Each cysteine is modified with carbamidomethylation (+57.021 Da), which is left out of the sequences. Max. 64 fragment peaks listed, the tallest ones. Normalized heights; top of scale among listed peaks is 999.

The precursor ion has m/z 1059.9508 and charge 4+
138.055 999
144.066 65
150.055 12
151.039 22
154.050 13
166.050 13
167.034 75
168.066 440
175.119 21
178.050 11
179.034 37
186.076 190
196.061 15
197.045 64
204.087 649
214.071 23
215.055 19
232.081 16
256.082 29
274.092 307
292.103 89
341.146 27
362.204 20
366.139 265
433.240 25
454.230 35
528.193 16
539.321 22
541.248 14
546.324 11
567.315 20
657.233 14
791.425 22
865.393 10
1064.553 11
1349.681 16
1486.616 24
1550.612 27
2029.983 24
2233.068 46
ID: VKDFN(HexNAc4Hex5NeuAc2)CTTSSVSSALANTK with an M+2 precursor - strong
PTMs: an N-glycan of composition HexNAc4Hex5NeuAc2 on N5 | Molecular formula: C168H276N30O93S | Monoisotopic mass: 4233.7511 Da | Matched intensity: 85% | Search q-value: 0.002 | Protein's organism: Equus caballus | Observed mass: 4235.774 Da (M+2 peak)
Matched peaks: HexNAc fragment (138.055) | HexNAc fragment (144.066) | HexNAc-2H2O (168.066) | HexNAc-H2O (186.076) | HexNAc (204.087) | NeuAc-H2O (274.092) | NeuAc (292.103) | y3 (362.204) | HexHexNAc (366.139) | y4 (433.240) | Hex2HexNAc (528.193) | y5 (546.324) | HexHexNAcNeuAc (657.233) | y8 (791.425) | b7 (865.393) | y11 (1064.553) | Y0 (2029.983) | Y1 (2233.068)

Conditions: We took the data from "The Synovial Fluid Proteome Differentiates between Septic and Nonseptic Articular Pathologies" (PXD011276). Sample species: Equus caballus. Experimental condition: material: synovial fluid; health: osteochondrosis; extract: ProteoMiner low-abundance protein enrichment, on-bead tryptic digest. Proteins were subjected to digestion with trypsin. Acquisition was done on Q Exactive.